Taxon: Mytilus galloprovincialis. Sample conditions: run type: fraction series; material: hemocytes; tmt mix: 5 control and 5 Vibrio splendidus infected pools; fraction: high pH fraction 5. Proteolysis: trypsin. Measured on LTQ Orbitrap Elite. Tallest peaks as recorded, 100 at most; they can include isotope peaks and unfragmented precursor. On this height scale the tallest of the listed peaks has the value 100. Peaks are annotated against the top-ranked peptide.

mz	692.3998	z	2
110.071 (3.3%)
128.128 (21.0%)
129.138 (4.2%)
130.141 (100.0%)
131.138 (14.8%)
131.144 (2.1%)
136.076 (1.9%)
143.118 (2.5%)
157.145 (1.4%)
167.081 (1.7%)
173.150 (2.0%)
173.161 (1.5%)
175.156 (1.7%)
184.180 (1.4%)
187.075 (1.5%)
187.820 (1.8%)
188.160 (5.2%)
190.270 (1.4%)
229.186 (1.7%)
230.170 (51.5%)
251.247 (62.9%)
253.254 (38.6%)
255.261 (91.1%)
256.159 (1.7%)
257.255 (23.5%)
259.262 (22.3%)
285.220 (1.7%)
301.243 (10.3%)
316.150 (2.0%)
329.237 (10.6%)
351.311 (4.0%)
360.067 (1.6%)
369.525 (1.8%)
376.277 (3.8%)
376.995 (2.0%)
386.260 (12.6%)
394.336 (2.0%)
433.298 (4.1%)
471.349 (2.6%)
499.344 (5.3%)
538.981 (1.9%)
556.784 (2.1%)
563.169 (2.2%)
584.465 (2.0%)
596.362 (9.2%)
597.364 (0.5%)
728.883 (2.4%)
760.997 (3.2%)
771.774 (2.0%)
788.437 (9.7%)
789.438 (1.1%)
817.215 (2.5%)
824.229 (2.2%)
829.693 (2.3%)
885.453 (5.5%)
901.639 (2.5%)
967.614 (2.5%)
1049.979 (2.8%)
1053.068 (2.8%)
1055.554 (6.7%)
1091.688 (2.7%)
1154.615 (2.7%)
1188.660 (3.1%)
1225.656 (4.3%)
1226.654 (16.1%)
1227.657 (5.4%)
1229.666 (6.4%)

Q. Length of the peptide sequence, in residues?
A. A total of 9 residues.

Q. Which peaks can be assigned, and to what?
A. 128.13 -> reporter, 129.14 -> reporter, 130.14 -> reporter, 131.14 -> reporter, 131.14 -> reporter, 136.08 -> imm. Y, 230.17 -> intact tag, 301.24 -> a1+, 329.24 -> b1+, 376.28 -> y1+, 386.26 -> b2+, 433.30 -> y2+, 471.35 -> a3+, 499.34 -> b3+, 596.36 -> y3+, 597.36 -> y3+ isotope, 788.44 -> b6+, 789.44 -> b6+ isotope, 885.45 -> y6+, 1055.55 -> y8+

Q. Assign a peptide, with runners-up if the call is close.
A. [TMT6plex]-VGISSDYGK[TMT6plex] [99%]